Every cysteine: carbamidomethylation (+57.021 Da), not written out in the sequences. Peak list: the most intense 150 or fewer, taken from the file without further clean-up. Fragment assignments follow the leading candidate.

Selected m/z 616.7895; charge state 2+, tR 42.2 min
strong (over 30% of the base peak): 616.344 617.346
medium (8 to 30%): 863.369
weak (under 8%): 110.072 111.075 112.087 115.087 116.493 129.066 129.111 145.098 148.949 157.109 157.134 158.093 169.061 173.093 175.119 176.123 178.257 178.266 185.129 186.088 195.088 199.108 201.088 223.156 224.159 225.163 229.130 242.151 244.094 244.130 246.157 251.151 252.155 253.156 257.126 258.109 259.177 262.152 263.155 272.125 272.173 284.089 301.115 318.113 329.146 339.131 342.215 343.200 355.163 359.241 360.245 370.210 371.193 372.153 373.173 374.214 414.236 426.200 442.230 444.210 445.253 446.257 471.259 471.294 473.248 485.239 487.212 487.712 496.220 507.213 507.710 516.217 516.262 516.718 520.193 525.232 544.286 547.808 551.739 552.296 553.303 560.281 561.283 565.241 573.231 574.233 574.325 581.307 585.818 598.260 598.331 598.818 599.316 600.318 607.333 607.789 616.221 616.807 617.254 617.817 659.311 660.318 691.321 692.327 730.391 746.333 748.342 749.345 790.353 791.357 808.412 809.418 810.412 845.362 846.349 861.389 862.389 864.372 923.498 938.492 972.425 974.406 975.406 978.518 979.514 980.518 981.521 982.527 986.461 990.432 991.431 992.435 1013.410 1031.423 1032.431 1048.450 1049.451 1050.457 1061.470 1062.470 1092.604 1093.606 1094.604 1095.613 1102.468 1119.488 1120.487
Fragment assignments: 112.087 imm. R-NH3, 129.066 internal AG, 157.109 y1-H2O, 157.134 a2, 158.093 y1-NH3, 175.119 y1, 176.123 y1 13C, 185.129 b2, 186.088 internal GQ, 229.130 y2-NH3, 242.151 b3, 244.094 internal QN(deam), 246.157 y2, 257.126 internal AGQ, 301.115 internal GQN(deam), 318.113 internal MDA, 342.215 a4, 370.210 b4, 372.153 internal AGQN(deam), 374.214 y3, 445.253 y4, 446.257 y4 13C, 485.239 b5, 487.212 y9-H2O²⁺, 487.712 y9-H2O²⁺ 13C, 496.220 y9²⁺, 516.217 y10-NH3²⁺, 516.718 y10-NH3²⁺ 13C, 525.232 b6-NH3, 551.739 y11-NH3²⁺, 560.281 y5, 561.283 y5 13C, 607.789 prec-H2O²⁺, 691.321 y6, 692.327 y6 13C, 748.342 y7, 749.345 y7 13C, 845.362 y8-H2O, 846.349 y8-NH3, 863.369 y8, 864.372 y8 13C, 974.406 y9-NH3, 975.406 y9-NH3 13C, 1031.423 y10-NH3, 1032.431 y10-NH3 13C, 1048.450 y10, 1049.451 y10 13C, 1050.457 y10 13C2, 1102.468 y11-NH3, 1119.488 y11, 1120.487 y11 13C
Leading candidate: LAGQN(deam)GMDAQAR
Probability: 99%
Formula: C48H81N17O19S; Calculated monoisotopic mass: 1231.5615 Da; Precursor mass error: +2.4 ppm; Bonds covered: 11 of 11; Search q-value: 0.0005; Protein: Ribokinase (rbsK, Q2KD55); Residues: 201-212; Taxon: Rhizobium etli; Residues whose order the peaks leave open: none

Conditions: Sample from Rhizobium etli CFN 42. Comparative proteomics of Rhizobium etli CFN42 grown free-living for 6 h in ammonium-succinate minimal medium versus bacteroids isolated from Phaseolus vulgaris nodules at 18 days post-inoculation. Protein profiles were used to identify condition-specific isoenzymes and to infer transcriptional regulatory networks for each state. Conditions of this sample: strain: CFN42; material: free-living cells; setting: free-living culture; time: 6 h growth; medium: minimal medium with ammonium chloride and succinate. Protease: trypsin. The instrument was LTQ, and the fragmentation method was HCD.